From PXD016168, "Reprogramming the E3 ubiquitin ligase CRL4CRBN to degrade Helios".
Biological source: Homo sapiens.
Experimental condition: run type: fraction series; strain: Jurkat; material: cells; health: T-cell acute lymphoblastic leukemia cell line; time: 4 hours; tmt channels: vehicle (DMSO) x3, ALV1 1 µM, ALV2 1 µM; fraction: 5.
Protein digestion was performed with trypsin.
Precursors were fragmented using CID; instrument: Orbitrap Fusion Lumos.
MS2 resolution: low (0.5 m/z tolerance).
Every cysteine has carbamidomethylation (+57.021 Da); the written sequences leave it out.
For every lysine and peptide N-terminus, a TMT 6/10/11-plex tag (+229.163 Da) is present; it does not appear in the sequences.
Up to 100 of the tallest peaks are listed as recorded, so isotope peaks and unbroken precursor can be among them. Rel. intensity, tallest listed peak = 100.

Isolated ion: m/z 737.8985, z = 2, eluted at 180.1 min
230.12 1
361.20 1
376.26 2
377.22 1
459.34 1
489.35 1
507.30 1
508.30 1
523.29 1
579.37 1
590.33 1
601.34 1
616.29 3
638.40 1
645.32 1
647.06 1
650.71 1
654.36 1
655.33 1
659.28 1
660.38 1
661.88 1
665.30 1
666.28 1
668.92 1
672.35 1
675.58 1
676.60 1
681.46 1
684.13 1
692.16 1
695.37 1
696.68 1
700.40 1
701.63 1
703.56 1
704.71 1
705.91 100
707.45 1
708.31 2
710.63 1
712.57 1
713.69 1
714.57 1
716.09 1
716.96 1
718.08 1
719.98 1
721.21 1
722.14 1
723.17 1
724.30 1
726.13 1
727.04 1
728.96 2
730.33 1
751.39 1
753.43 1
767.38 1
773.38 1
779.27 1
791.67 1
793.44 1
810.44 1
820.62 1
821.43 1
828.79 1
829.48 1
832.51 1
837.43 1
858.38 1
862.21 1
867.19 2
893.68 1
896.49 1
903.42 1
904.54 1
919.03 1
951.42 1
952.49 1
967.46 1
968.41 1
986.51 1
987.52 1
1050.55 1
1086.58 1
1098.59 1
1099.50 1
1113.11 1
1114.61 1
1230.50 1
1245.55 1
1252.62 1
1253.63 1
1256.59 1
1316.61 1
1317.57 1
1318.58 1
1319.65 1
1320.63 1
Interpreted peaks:
ion	m/z
parent-H2O++	728.96
Call: MFAEIM[Oxidation]MK - possible; alternatively MFAEIMM[Oxidation]K - possible
From protein: U4/U6 small nuclear ribonucleoprotein Prp31 (PRPF31, Q8WWY3) | Protein's organism: Homo sapiens | Observed mass: 1473.782 Da